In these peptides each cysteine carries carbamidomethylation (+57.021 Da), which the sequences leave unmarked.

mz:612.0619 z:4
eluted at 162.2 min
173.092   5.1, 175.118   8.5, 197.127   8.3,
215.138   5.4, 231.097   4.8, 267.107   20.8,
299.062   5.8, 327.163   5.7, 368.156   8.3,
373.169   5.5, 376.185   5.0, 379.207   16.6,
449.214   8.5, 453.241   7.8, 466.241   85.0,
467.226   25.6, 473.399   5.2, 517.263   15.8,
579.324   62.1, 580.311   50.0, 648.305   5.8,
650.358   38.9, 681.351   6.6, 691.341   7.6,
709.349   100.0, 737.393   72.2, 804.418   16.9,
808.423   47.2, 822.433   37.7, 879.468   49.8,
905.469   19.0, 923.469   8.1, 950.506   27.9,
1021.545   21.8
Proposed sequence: HETVLELTESGVEAAAASAISFGR (firm)
Modifications: none; Calculated monoisotopic mass: 2444.2183 Da; Error: +0.1 ppm; Cleavages seen: 17 of 23; Measured neutral mass: 2444.218 Da; Order not fixed by the main ion series: H1-E2, E9-E13, F22-G23
Assignments: [(709.349, "b6"), (466.241, "y4"), (737.393, "y7"), (579.324, "y5"), (580.311, "b5"), (879.468, "y9"), (808.423, "y8"), (650.358, "y6"), (822.433, "b7"), (950.506, "y10"), (467.226, "b4"), (1021.545, "y11"), (267.107, "b2"), (905.469, "b8-H2O"), (804.418, "b7-H2O"), (379.207, "y3"), (175.118, "y1"), (449.214, "b4-H2O"), (197.127, "internal LT-H2O"), (368.156, "b3"), (923.469, "b8"), (453.241, "b8-H2O²⁺"), (691.341, "b6-H2O"), (681.351, "a6"), (373.169, "internal ESGV"), (215.138, "internal LT"), (231.097, "internal ET")]

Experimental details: Cleavage enzyme: trypsin. Mass spectrometer used: Q Exactive Plus.